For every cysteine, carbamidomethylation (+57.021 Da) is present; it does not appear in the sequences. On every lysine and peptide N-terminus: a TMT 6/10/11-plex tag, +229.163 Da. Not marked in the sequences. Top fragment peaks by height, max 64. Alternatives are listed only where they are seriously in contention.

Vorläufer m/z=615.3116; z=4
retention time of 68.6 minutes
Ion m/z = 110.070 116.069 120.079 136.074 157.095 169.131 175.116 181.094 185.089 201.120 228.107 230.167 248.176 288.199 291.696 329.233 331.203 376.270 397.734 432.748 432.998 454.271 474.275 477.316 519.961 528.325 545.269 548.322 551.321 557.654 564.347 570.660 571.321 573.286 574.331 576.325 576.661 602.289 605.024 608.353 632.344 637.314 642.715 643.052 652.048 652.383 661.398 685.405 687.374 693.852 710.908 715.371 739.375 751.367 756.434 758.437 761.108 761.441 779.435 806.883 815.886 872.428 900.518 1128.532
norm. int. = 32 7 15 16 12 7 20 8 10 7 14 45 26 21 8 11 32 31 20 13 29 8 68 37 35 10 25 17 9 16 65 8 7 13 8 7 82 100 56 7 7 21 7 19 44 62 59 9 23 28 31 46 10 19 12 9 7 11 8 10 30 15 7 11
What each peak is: 175.116 (y1) | 288.199 (y2) | 739.375 (y7) | 573.286 (y10++) | 637.314 (y11++) | 693.852 (y12++) | 751.367 (y13++) | 815.886 (y14++) | 872.428 (y15++) | 545.269 (b3) | 602.289 (b4) | 715.371 (b5) | 1128.532 (y10-NH3) | 806.883 (y14-H2O++) | 687.374 (a5) | 110.070 (imm H) | 136.074 (imm Y) | 230.167 (cleaved tag)
ID: DAEGILEDLQSYRGAGHEIR
Estimated probability: 99%
Formula: C102[13C]4H169N30[15N]O36
Error: -11.3 ppm
Protein: CYFIP-related Rac1 interactor B (Cyrib, Q921M7)
Observed mass: 2457.217 Da
Residues whose order the peaks leave open: D1-E3, S11-R13, G14-E18

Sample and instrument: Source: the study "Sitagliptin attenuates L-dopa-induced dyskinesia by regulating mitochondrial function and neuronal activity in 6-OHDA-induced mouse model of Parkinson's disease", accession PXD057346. Sample organism: Mus musculus. Conditions of this sample: run type: fraction series; material: striatum; mixed conditions: vehicle + L-dopa and sitagliptin + L-dopa; fraction: fraction 11. Proteolysis: trypsin. Instrument and fragmentation method: Orbitrap Exploris 240, HCD.